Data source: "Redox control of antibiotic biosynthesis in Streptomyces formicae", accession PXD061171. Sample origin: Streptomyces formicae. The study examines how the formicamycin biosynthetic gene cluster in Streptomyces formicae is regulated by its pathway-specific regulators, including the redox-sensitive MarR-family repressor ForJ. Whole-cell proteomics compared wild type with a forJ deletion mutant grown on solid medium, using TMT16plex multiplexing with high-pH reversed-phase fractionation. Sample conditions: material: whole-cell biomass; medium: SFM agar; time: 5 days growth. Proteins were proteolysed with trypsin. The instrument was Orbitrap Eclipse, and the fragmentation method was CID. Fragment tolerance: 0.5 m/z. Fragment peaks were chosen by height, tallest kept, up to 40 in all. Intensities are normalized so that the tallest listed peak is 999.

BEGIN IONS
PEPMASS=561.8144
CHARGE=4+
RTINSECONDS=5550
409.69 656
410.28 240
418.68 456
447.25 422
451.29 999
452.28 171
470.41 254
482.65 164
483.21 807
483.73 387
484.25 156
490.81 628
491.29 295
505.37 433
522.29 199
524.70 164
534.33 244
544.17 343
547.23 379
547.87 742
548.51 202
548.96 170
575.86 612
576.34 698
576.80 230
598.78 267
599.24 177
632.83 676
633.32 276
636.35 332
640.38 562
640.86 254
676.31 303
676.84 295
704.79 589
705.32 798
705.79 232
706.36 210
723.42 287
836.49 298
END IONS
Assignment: [+304.2071]-IFASIEEGISQENAK[+304.2071]
Conf.: 99%
Formula: C87[13C]14H164N20[15N]4O32
Calculated monoisotopic mass: 2243.2295 Da
Error: -0.4 ppm
Matched intensity: 32%
Bonds covered: 8 of 14
Residues the ladder does not order: I1-S4, G8-I9, Q11-N13
Ion assignments: 451.29 (y1); 452.28 (y1 13C); 522.29 (y2); 575.86 (y8^2+); 632.83 (b9^2+); 636.35 (y3 or b3); 640.38 (y9^2+); 676.31 (b10^2+); 704.79 (y10^2+); 723.42 (b4); 836.49 (b5)